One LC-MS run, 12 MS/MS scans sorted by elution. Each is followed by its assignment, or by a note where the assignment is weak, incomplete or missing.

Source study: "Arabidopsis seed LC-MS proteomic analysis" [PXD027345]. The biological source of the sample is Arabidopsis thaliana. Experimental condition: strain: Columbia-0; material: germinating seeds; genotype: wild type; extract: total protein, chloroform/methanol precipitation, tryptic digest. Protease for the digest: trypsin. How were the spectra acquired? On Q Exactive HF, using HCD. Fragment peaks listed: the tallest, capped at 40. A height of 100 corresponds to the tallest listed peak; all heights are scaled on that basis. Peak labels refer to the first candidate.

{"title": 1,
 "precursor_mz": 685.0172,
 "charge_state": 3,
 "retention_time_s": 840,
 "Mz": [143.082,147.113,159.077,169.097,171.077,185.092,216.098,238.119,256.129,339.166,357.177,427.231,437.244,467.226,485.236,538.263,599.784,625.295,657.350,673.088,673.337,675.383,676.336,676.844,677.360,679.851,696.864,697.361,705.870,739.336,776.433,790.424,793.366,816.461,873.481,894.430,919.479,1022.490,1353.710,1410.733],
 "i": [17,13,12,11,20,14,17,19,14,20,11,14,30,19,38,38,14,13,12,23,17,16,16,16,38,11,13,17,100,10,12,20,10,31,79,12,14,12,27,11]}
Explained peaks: 147.113: y(1) +K | 675.383: y(7) | 776.433: y(8) +T | 873.481: y(9) +P | 437.244: y(9)^2 | 657.350: y(14)^2 | 1410.733: y(15) +P | 705.870: y(15)^2 | 159.077: b(2) +GT | 256.129: b(3) +P | 894.430: b(10) | 696.864: y(15)-H2O^2 | 697.361: y(15)-NH3^2 | 238.119: b(3)-H2O | 625.295: b(7)-H2O | 185.092: internal PS | 216.098: internal GSA | 339.166: internal PPGS | 357.177: internal TPSA | 485.236: internal PSATQ | 538.263: internal PPGSAQ
Proposed peptides:
  GTPSATQPPGSAQPTGSAGAK(cam)K 35%

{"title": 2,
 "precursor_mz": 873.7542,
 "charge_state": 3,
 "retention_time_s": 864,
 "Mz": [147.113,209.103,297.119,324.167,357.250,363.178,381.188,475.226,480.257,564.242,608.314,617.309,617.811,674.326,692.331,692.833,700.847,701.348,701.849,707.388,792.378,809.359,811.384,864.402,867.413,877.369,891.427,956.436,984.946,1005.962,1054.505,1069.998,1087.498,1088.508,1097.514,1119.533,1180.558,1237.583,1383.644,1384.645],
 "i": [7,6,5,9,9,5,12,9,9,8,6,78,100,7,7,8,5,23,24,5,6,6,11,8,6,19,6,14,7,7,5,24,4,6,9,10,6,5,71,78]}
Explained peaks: no ion series assigned
Proposed peptides: no reliable match

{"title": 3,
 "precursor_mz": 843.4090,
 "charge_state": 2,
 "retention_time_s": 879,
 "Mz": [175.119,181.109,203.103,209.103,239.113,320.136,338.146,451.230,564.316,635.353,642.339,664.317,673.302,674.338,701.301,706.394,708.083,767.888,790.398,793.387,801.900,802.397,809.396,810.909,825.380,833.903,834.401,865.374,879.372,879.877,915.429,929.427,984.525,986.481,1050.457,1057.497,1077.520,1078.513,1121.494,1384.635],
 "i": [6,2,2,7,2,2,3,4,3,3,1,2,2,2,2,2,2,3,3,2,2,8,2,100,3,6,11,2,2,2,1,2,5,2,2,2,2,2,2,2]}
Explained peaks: 175.119: y(1) +R | 865.374: y(6) | 1050.457: y(9) +AGG | 1121.494: y(10) +A | 674.338: y(12)^2 +LL | 209.103: b(2) +HA | 338.146: b(3) +E | 451.230: b(4) +L | 564.316: b(5) +L | 635.353: b(6) +A | 706.394: b(7) +A | 1078.513: b(11) | 915.429: y(8)-CH4SO | 1057.497: y(10)-CH4SO | 642.339: y(12)-CH4SO^2 | 320.136: b(3)-H2O | 181.109: a(2) | 810.909: parent-CH4SO^2 | 833.903: parent-H2O^2 | 834.401: parent-NH3^2
Proposed peptides:
  HAELLAAGGEEM(ox)RER at M+1 99%
Molecular formula: C68H113N23O25S
Theoretical neutral mass: 1683.7999 Da

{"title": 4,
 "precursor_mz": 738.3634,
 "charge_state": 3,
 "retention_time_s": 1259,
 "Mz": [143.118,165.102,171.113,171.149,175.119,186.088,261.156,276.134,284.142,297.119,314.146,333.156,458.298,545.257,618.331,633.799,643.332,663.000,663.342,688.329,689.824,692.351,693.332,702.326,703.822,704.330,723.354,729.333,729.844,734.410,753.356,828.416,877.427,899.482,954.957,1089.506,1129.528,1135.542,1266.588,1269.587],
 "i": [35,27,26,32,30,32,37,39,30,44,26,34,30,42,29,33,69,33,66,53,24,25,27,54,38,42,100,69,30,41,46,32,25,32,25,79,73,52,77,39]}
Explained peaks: 261.156: y(2) +KN | 276.134: b(2) +FQ | 333.156: b(3) +G | 1269.587: b(11) | 703.822: b(12)^2 +H | 753.356: b(13)^2 +V | 704.330: b(12)^2 isotope
Proposed peptides:
  FQGMHGQQQVQHVFQTAKN 80%

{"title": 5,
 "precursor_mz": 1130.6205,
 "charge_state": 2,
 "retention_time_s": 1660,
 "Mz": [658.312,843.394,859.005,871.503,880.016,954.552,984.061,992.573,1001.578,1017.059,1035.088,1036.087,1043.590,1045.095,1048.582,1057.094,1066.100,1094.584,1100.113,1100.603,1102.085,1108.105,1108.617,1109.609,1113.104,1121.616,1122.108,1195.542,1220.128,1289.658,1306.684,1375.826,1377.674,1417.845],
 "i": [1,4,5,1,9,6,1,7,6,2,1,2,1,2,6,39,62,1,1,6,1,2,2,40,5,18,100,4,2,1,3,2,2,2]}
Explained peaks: 658.312: y(5) | 843.394: y(7) +GQ | 1306.684: y(11) | 1017.059: y(18)^2 | 954.552: b(9) | 1417.845: b(13) | 880.016: b(16)^2 +GQR | 992.573: b(18)^2 +PQ | 1057.094: b(19)^2 +E | 1289.658: y(11)-NH3 | 871.503: b(16)-NH3^2 | 984.061: b(18)-NH3^2 | 1048.582: b(19)-NH3^2 | 1121.616: parent-H2O^2 | 1122.108: parent-NH3^2
Proposed peptides:
  VQGPFGVIRPPLRGQRPQEE 90%
Molecular formula: C100H162N32O28
Theoretical neutral mass: 2259.2236 Da

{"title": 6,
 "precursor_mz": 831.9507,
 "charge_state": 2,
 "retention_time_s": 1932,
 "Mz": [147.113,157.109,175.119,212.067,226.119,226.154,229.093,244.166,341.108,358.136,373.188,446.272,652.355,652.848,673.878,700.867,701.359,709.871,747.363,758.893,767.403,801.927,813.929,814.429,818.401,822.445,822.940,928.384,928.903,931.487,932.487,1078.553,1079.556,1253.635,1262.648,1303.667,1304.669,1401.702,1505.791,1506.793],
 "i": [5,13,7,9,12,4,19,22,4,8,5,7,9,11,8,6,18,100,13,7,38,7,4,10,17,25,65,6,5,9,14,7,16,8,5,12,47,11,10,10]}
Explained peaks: 147.113: y(1) +K | 244.166: y(2) +P | 1505.791: y(12) | 652.355: b(10)^2 | 709.871: b(11)^2 +D | 226.154: y(2)-H2O | 1401.702: b(11)-NH3 | 700.867: b(11)-H2O^2 | 701.359: b(11)-NH3^2 | 822.445: parent-H2O^2 | 822.940: parent-NH3^2 | 1506.793: y(12) isotope
Proposed peptides:
  RPVFSFWLNRDPK at M+1 65%

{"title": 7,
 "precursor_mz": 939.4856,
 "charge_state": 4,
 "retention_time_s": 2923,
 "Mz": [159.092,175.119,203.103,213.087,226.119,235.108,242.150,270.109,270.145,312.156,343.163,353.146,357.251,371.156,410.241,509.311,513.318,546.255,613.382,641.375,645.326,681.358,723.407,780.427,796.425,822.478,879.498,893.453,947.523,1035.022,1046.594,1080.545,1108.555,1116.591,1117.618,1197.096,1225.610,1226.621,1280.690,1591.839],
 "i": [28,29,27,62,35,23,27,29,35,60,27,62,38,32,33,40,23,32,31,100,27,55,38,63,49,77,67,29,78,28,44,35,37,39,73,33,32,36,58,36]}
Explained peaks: 1197.096: y(22)^2 | 226.119: b(2) +(cam)-AP | 410.241: b(4) +IA | 509.311: b(5) +V | 681.358: b(7) +GD | 780.427: b(8) +V | 879.498: b(9) +V | 1280.690: y(13)-NH3 | 270.109: internal PDG | 312.156: internal VPD | 343.163: internal AVGD | 371.156: internal PDGT
Proposed peptides:
  (cam)-APIAVGDVVPDGTISFFDENDQLQTASVHSLAAGKK 40%

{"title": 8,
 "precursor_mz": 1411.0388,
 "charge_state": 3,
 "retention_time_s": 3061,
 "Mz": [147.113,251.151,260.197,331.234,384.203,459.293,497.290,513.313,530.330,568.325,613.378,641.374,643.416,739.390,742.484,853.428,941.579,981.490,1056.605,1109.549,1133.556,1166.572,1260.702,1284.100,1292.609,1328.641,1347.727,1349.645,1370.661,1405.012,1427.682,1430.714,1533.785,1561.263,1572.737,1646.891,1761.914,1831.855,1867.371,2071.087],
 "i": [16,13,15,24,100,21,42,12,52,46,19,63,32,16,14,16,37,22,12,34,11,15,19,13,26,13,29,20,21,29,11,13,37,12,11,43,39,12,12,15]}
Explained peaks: 147.113: y(1) +K | 260.197: y(2) +L | 331.234: y(3) +A | 459.293: y(4) +Q | 530.330: y(5) +A | 643.416: y(6) +I | 742.484: y(7) +V | 941.579: y(9) +AQ | 1056.605: y(10) +D | 1260.702: y(12) +GF | 1347.727: y(13) +S | 1646.891: y(15) +LW | 1761.914: y(16) +N(deam) | 1430.714: y(26)^2 | 1561.263: y(29)^2 +GGF | 384.203: b(3) +VFH | 497.290: b(4) +L | 568.325: b(5) +A | 739.390: b(7) +GN | 853.428: b(8) +N | 981.490: b(9) +Q | 1109.549: b(10) +Q | 1166.572: b(11) +G | 1370.661: b(13) +GF | 1427.682: b(14) +G | 1292.609: b(24)^2 | 1405.012: parent-NH3^3 | 251.151: internal HL
Proposed peptides:
  VFHLAGNNQQGGFGGSQQQQEQKN(deam)LWSGFDAQVIAQALK at M+1 85%
Molecular formula: C186H281N55O59
Theoretical neutral mass: 4229.0679 Da

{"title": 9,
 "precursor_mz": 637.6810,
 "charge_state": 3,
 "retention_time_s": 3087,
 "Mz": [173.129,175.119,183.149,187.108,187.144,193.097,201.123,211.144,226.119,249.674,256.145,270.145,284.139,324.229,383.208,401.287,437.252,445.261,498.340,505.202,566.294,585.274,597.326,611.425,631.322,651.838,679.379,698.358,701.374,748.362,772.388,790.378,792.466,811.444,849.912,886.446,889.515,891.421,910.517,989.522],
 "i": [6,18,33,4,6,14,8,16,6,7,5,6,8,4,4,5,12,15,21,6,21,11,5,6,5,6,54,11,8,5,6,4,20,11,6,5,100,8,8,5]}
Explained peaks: no ion series assigned
Proposed peptides: unidentified

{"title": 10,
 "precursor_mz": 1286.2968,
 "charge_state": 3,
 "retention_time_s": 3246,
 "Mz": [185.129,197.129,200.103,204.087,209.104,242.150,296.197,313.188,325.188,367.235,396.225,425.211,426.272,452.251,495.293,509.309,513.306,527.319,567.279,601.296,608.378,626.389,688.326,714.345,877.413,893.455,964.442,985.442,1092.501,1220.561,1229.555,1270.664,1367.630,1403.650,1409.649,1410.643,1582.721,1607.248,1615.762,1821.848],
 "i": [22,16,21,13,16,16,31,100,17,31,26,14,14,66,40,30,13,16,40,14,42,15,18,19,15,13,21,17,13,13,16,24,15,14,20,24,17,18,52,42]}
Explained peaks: 452.251: y(4) | 567.279: y(5) +N(deam) | 714.345: y(6) +F | 877.413: y(7) +Y | 964.442: y(8) +S | 1092.501: y(9) +Q | 1220.561: y(10) +Q | 1367.630: y(11) +F | 1582.721: y(13) +SQ | 1821.848: y(16) +PAA | 1403.650: y(24)^2 | 1615.762: y(28)^2 | 185.129: b(2) +LA | 313.188: b(3) +Q | 426.272: b(4) +I | 527.319: b(5) +T | 626.389: b(6) +V | 1607.248: y(28)-NH3^2 | 509.309: b(5)-H2O | 608.378: b(6)-H2O | 197.129: internal VP | 200.103: internal AQ | 242.150: internal QI | 296.197: internal VPV
Proposed peptides:
  LAQITVPVNNPGNYKDYFPAASQFQQSYFN(deam)GFTK at M+1 90%
Molecular formula: C179H255N43O53
Theoretical neutral mass: 3854.8580 Da

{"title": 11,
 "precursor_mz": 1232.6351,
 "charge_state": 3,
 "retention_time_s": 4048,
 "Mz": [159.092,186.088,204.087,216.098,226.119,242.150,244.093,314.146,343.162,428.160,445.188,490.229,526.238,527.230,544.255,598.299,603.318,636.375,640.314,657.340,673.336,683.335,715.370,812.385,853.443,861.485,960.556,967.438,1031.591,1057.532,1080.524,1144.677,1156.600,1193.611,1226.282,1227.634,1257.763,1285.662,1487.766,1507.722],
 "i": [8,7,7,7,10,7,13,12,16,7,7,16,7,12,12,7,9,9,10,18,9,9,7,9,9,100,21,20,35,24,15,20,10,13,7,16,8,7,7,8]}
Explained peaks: 683.335: y(6) | 853.443: y(8) +GI | 1057.532: y(10) +GF | 1156.600: y(11) +V | 1227.634: y(12) +A | 244.093: b(2) +(cam)-GE | 343.162: b(3) +V | 490.229: b(4) +F | 603.318: b(5) +I | 216.098: a(2) | 226.119: internal PAG
Proposed peptides:
  (cam)-GEVFIVPAGHPFTILSQDQDFIAVGFGIYATNSK 40%

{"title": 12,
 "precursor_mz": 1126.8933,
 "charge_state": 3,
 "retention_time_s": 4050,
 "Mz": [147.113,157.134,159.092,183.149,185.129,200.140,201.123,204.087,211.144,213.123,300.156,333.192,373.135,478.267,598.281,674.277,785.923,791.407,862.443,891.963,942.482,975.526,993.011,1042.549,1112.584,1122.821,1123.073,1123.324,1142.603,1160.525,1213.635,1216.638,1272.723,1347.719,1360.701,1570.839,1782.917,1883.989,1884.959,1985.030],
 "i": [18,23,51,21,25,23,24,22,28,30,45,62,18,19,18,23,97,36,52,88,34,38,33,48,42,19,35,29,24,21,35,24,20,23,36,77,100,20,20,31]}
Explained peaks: 147.113: y(1) +K | 333.192: y(2) +W | 791.407: y(7) | 862.443: y(8) +A | 975.526: y(9) +L | 1112.584: y(10) +H | 1213.635: y(11) +T | 1360.701: y(12) +F | 1570.839: y(14) +PI | 785.923: y(14)^2 | 1782.917: y(16) +PD | 891.963: y(16)^2 | 942.482: y(17)^2 +T | 1985.030: y(18) +T | 993.011: y(18)^2 | 1042.549: y(19)^2 +V | 1142.603: y(21)^2 +SI | 185.129: b(2) +IA | 300.156: b(3) +D | 674.277: b(7) | 157.134: a(2) | 183.149: internal PI-CO | 201.123: internal SI | 211.144: internal PI | 373.135: internal ADAD | 159.092: imm(W)
Proposed peptides:
  IADADGMSWFSIVTTPDPIFTHLAGNTSVWK at M+1 99%
Molecular formula: C155H229N37O46S
Theoretical neutral mass: 3376.6438 Da